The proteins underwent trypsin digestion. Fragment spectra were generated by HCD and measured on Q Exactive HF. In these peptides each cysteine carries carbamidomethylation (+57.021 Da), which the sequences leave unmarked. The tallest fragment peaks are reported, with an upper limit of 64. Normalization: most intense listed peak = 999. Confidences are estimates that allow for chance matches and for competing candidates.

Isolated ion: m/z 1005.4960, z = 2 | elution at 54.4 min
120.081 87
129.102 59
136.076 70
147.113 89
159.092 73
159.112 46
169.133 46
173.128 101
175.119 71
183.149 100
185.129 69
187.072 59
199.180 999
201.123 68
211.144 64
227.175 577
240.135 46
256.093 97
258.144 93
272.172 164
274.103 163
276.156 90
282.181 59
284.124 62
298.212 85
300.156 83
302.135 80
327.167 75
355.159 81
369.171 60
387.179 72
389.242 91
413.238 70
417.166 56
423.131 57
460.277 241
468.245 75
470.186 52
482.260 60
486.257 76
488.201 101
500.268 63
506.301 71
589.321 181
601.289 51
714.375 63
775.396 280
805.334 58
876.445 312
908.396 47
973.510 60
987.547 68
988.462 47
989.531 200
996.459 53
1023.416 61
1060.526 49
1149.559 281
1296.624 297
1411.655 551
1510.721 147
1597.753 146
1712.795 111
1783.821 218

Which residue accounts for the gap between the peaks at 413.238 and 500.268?
gap=87.030; residue=serine (S); residue mass=87.032

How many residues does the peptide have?
A total of 17 residues.

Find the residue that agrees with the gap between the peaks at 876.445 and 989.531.
Spacing 113.086 -> leucine or isoleucine (L/I), residue mass 113.084.

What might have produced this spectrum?
LIADSVDFCLTWEALEK [99%]

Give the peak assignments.
147.113 = y1+; 276.156 = y2+; 389.242 = y3+; 460.277 = y4+; 589.321 = y5+; 775.396 = y6+; 876.445 = y7+; 989.531 = y8+; 1149.559 = y9+; 1296.624 = y10+; 1411.655 = y11+; 1510.721 = y12+; 1597.753 = y13+; 1712.795 = y14+; 1783.821 = y15+; 227.175 = b2+; 298.212 = b3+; 413.238 = b4+; 500.268 = b5+; 129.102 = y1-H2O+; 258.144 = y2-H2O+; 482.260 = b5-H2O+; 199.180 = a2+; 185.129 = int IA; 187.072 = int AD; 256.093 = int ADS-H2O; 274.103 = int ADS; 284.124 = int DSV-H2O; 300.156 = int IAD; 302.135 = int DSV; 423.131 = int DFC; 120.081 = immonium F; 159.092 = immonium W

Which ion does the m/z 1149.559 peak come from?
m/z 1149.559 = y9+; the last 9 residues (CLTWEALEK), charge 1+.

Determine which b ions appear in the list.
b2, b3, b4 and b5.

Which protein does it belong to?
Aldo-keto reductase family 1 member C4 (LOC782061, G3X7D7), residues 157 to 173 (other genes whose proteins hold it: 2).

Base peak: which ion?
You are looking at a2+ at m/z 199.180, which corresponds to the first 2 residues (LI), charge 1+, minus CO.